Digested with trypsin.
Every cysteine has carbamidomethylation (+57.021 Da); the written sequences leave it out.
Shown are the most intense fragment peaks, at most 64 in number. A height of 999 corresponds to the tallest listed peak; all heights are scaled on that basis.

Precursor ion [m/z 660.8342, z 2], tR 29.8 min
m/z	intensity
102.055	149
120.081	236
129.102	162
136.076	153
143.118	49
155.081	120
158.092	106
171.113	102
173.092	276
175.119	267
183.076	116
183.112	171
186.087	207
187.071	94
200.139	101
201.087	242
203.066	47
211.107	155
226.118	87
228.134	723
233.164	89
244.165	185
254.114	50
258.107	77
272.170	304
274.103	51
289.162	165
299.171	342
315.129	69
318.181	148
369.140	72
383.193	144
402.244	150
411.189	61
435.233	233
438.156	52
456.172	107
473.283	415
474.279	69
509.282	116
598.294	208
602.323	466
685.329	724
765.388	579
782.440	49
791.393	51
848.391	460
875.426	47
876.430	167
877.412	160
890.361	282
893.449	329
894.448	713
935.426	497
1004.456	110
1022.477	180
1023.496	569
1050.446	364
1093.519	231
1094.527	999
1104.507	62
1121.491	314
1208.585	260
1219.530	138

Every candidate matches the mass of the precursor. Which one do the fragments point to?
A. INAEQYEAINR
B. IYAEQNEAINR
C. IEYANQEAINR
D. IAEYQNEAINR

A fits best. b and y ions matched in the spectrum: 12 for A, 6 for B, 6 for C and 6 for D.

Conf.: confident
Peak labels: 102.055: E immonium; 136.076: Y immonium; 158.092: y(1)-NH3; 175.119: y(1); 200.139: a(2); 211.107: b(2)-NH3; 228.134: b(2); 289.162: y(2); 299.171: b(3); 315.129: int(NAE); 383.193: y(6) 2+; 402.244: y(3); 411.189: b(4)-NH3; 473.283: y(4); 602.323: y(5); 765.388: y(6); 875.426: y(7)-H2O; 876.430: y(7)-NH3; 893.449: y(7); 1022.477: y(8); 1093.519: y(9)